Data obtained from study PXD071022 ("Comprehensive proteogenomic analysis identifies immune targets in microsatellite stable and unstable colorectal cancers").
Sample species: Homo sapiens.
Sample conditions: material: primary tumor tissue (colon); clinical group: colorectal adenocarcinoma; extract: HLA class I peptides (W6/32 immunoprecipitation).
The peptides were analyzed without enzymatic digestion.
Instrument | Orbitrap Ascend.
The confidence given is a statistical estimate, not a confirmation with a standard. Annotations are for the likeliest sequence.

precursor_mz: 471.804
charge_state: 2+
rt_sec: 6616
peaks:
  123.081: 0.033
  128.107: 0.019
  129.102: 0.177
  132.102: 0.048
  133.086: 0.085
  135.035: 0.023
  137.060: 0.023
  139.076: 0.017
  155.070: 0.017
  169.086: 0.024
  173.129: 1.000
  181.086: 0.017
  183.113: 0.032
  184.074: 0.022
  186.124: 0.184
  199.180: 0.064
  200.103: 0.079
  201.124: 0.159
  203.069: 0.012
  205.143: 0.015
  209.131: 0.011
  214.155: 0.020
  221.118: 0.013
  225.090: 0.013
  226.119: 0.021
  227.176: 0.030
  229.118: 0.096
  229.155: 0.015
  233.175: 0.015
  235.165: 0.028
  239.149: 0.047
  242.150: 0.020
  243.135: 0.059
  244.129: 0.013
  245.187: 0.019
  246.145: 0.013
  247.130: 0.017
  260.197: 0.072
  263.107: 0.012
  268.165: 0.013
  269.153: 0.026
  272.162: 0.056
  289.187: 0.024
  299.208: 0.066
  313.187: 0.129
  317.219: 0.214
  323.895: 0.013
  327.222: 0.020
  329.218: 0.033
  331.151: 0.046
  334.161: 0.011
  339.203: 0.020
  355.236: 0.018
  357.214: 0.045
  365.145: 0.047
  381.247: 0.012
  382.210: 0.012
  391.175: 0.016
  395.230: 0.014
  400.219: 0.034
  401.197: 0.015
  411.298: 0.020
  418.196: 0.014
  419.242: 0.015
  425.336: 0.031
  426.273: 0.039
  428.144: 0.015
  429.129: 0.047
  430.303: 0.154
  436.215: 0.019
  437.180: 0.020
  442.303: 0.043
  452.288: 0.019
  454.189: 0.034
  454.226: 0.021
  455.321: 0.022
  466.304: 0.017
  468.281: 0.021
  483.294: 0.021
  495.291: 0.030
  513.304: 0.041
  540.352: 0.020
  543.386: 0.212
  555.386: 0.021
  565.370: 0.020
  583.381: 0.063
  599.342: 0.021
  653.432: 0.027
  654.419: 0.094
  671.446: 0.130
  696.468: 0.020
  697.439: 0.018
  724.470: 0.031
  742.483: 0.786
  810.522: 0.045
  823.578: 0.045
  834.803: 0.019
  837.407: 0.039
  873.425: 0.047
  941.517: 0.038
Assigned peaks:
132.10,y_1
173.13,a_2
183.11,b_2-18
186.12,int. GK
199.18,int. LL-28
200.10,int. AQ
201.12,b_2
214.16,int. QL-28
227.18,int. LL
242.15,int. QL
260.20,y_2
272.16,b_3
299.21,y_3-18
313.19,int. LAQ
317.22,y_3
355.24,int. QLL
382.21,b_4-18
400.22,b_4
426.27,int. LAQL
430.30,y_4
495.29,b_5-18
513.30,b_5
543.39,y_5
654.42,y_6-17
671.45,y_6
742.48,y_7
Best candidate: SLAQLLGKI
Probability correct: 0.99
Modifications: none
Formula: C43H79N11O12
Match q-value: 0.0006
Protein match: GPI-anchor transamidase component PIGS (PIGS, Q96S52)
Residues: 444-452
Taxon: Homo sapiens
Neutral mass: 941.593 Da
Order not shown by the fragments: S1-L2